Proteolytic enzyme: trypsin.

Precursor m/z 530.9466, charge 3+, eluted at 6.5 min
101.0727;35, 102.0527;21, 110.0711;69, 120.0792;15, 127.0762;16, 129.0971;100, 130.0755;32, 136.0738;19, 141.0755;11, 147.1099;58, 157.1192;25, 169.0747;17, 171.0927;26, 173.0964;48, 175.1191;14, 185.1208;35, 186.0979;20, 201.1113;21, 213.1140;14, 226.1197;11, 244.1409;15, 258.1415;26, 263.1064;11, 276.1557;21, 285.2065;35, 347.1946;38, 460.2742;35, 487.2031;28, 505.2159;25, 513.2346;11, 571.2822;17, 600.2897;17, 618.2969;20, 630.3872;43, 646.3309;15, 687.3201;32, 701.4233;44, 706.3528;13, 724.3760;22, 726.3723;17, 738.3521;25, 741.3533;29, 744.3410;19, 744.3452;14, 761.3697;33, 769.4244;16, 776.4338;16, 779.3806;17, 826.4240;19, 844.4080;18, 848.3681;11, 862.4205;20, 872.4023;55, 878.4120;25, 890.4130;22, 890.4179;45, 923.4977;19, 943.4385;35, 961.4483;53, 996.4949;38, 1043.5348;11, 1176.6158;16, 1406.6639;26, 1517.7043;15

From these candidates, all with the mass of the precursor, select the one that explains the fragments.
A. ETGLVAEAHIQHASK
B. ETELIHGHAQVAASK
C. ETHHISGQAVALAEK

The answer is C.

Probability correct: 99%
Explained peaks: 110.0711 [imm H]; 147.1099 [y1]; 872.4023 [b8-H2O]; 961.4483 [b9]; 701.4233 [y7]; 630.3872 [y6]; 347.1946 [y3]; 943.4385 [b9-H2O]; 460.2742 [y4]; 687.3201 [b6-H2O]; 487.2031 [b4-H2O]; 258.1415 [y2-H2O]; 505.2159 [b4]; 890.4130 [b8]; 276.1557 [y2]; 862.4205 [a8]; 618.2969 [b5]; 744.3410 [b7-H2O]; 600.2897 [b5-H2O]